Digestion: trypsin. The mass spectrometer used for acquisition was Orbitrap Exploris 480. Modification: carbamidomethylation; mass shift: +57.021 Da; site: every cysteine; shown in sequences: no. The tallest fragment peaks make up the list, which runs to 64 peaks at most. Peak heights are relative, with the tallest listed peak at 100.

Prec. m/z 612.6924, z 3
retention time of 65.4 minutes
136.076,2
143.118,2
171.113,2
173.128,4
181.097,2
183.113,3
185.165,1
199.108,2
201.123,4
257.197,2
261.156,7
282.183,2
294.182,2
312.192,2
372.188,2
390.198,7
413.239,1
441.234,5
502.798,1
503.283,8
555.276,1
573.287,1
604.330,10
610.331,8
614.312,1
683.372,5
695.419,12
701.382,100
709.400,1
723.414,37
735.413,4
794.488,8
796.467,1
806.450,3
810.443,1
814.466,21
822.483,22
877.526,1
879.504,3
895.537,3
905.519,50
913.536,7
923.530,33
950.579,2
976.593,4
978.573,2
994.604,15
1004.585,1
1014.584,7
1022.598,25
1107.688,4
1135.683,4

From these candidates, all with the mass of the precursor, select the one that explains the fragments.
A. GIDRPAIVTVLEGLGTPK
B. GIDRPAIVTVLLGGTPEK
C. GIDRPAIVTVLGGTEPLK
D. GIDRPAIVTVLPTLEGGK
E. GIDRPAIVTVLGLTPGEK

Option D: GIDRPAIVTVLPTLEGGK.

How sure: confident
Peaks accounted for: {"a_2": 143.118, "b_2": 171.113, "internal-VT-CO": 173.128, "internal-PT-H2O": 181.097, "internal-VT-H2O": 183.113, "internal-PT": 199.108, "internal-VT": 201.123, "y_3": 261.156, "internal-PAI": 282.183, "internal-LPT-H2O": 294.182, "internal-LPT": 312.192, "y_4-H2O": 372.188, "y_4": 390.198, "internal-PTLE": 441.234, "b_10-H2O++": 502.798, "y_5": 503.283, "internal-PTLEGG": 555.276, "y_6": 604.330, "b_6": 610.331, "y_7-H2O": 683.372, "a_7": 695.419, "y_7": 701.382, "b_7": 723.414, "a_8": 794.488, "y_8": 814.466, "b_8": 822.483, "a_9": 895.537, "b_9-H2O": 905.519, "y_9": 913.536, "b_9": 923.530, "a_10": 994.604, "b_10-H2O": 1004.585, "y_10": 1014.584, "b_10": 1022.598, "a_11": 1107.688, "b_11": 1135.683}